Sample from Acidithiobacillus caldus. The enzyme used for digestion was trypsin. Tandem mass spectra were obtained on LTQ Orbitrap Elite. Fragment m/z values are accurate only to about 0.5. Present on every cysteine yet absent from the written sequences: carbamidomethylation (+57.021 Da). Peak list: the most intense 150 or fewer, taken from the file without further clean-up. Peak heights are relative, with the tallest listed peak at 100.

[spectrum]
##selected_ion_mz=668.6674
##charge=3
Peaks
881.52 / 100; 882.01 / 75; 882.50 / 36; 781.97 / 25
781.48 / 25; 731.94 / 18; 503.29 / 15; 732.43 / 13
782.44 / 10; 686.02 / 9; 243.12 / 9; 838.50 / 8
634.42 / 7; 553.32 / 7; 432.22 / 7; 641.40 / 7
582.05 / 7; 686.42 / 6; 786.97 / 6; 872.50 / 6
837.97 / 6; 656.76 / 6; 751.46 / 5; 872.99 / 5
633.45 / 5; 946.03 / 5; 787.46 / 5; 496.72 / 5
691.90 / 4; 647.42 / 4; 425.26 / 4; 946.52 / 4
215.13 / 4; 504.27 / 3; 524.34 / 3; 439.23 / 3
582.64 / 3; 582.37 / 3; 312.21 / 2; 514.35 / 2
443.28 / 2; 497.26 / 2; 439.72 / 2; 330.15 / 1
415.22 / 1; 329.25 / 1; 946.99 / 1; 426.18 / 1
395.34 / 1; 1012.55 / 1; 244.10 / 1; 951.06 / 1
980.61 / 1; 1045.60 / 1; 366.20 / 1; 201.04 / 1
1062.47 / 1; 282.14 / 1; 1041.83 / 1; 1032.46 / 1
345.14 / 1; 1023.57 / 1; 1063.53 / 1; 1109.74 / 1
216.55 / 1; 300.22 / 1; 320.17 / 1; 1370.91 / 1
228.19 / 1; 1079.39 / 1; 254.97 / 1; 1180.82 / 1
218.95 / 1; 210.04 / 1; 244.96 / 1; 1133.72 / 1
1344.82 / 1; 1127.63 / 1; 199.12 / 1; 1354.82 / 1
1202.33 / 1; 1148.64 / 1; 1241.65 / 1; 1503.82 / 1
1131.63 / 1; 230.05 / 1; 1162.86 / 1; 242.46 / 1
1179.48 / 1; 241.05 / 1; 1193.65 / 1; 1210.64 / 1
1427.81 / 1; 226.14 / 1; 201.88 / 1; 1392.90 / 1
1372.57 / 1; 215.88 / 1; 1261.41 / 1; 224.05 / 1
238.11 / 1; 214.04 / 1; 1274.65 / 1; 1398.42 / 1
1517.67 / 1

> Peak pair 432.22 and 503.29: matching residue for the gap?
Observed difference: 71.07. Matching residue: alanine (A). Residue mass: 71.04.

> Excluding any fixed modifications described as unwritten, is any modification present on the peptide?
No, there is none to report.

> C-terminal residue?
That is arginine (R).

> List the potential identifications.
LESLVEDLIDRSMAPCR
Chance of being right: 0.99
Runners-up: none in contention

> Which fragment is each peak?
215.13 a2, 243.12 b2, 312.21 b3-H2O, 425.26 b4-H2O, 426.18 b4-H2O iso1, 432.22 y3, 496.72 y8²⁺, 503.29 y4, 504.27 y4 iso1, 524.34 b5-H2O, 633.45 b11-H2O²⁺, 634.42 y5, 686.02 b12²⁺, 731.94 y12²⁺, 751.46 b13²⁺, 781.48 y13²⁺, 786.97 b14²⁺, 837.97 y14²⁺, 872.50 y15-H2O²⁺, 881.52 y15²⁺, 946.03 y16²⁺

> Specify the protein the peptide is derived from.
Chaperone protein DnaK (dnaK, A0A1E7YMD0), residues 305 to 321.

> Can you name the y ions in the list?
y3, y4, y5, y8, y12, y13, y14, y15 and y16.